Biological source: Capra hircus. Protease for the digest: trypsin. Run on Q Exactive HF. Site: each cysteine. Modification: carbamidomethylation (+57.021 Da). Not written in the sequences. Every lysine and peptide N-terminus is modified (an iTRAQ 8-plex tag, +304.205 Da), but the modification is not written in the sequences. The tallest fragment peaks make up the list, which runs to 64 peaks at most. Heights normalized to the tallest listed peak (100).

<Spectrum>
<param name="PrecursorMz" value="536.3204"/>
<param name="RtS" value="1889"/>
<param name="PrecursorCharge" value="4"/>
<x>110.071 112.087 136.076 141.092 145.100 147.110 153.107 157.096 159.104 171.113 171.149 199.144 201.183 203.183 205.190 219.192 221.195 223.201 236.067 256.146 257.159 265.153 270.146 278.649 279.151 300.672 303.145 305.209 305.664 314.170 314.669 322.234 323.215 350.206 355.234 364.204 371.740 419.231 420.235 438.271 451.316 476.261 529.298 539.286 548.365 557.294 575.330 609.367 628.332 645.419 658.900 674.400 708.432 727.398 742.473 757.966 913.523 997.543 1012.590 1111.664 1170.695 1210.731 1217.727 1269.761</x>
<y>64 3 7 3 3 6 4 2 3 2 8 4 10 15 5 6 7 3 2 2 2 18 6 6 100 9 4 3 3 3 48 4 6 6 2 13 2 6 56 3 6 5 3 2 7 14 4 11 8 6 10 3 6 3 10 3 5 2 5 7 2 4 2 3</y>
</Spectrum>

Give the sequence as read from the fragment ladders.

The precursor at m/z 536.3204, charge 4+, has a neutral mass of 2141.252 Da.

y series | from C-terminus | start H2O + H+ (19.018):
y1 451.316: +432.298 = K(+304.21)
y2 548.365: +97.049 = P
y3 645.419: +97.054 = P
y4 742.473: +97.054 = P
y? 1217.727: +475.254 = an unresolved gap
Going from the last y ion to the whole peptide (MH+): 924.53 = an unresolved gap

b-ion series, N-terminus onward, starting at 1.007 (a proton):
b1 420.235: +419.228 = D with the terminal +304.21
b2 557.294: +137.059 = H
b3 628.332: +71.038 = A
b4 727.398: +99.066 = V

Between the cleavages of b 727.398 and y 1217.727, by the precursor mass: 198.14 = maybe V + V

Together the steps give DHAV<198.14><475.254>PPPK, with each open stretch written as its mass.

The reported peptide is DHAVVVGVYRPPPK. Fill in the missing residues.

VV weighs 198.137, for the gap of 198.14.
GVYR weighs 475.254, for the gap of 475.254.
The whole peptide comes to 2141.257 Da, against 2141.252 measured.

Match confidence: very high, 99%
Fragment annotation: Imm-H 110.071, Imm-R-NH3 112.087, Imm-Y 136.076, internal-VG 157.096, internal-AV 171.113, internal-VV-CO 171.149, internal-VV 199.144, b2-H2O(2+) 270.146, b2(2+) 279.151, intact tag 305.209, b3-H2O(2+) 305.664, b3(2+) 314.669, y3(2+) 323.215, internal-VVVG 355.234, b4(2+) 364.204, y4(2+) 371.740, b1 420.235, y1 451.316, internal-GVYR 476.261, a2 529.298, b2-H2O 539.286, y2 548.365, b2 557.294, y8(2+) 609.367, b3 628.332, y3 645.419, y9(2+) 658.900, y10(2+) 708.432, b4 727.398, y4 742.473, y11(2+) 757.966, y8 1217.727